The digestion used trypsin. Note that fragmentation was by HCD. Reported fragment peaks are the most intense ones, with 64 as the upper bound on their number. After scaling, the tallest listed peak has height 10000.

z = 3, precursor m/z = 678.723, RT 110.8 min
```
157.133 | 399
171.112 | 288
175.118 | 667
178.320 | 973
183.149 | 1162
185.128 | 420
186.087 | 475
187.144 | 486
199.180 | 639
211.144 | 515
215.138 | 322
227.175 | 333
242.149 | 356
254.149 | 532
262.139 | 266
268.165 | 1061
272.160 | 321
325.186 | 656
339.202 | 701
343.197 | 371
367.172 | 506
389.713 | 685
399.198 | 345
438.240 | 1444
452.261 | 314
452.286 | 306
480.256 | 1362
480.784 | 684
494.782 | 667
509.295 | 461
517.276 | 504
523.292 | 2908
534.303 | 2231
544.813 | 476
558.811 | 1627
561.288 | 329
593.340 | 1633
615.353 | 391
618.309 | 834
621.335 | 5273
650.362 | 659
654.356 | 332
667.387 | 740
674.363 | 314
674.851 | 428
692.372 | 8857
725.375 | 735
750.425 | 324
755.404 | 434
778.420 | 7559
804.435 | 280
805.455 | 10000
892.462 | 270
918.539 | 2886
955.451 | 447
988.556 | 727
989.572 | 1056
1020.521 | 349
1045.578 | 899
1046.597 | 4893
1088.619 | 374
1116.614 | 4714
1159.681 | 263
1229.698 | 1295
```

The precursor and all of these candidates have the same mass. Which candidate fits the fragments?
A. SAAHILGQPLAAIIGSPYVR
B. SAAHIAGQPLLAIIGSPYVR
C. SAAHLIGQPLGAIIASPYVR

C
Series b and y, matched ions: 14 for A, 5 for B and 24 for C.

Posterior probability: 0.99
Annotated peaks:
805.455: y7
692.372: y6
778.420: b8
621.335: y5
1046.597: y10
1116.614: b12
523.292: b11(2+)
918.539: y8
534.303: y4
593.340: b6
558.811: b12(2+)
438.240: b9(2+)
480.256: b5
1229.698: b13
183.149: int PL-28
268.165: int PLG
989.572: y9
1045.578: b11
988.556: b10
339.202: int QPL
389.713: b8(2+)
175.118: y1
494.782: b10(2+)
650.362: b7
199.180: int LI-28
254.149: int IAS-18
211.144: int PL
367.172: b4
517.276: y4-17
186.087: int GQ
185.128: int AI
157.133: int AI-28
615.353: b13(2+)
1088.619: a12
242.149: int LGA
227.175: int LI
750.425: a8
272.160: int IAS
674.363: y6-18
452.261: a5
452.286: int PLGAI
171.112: int IG
1159.681: y11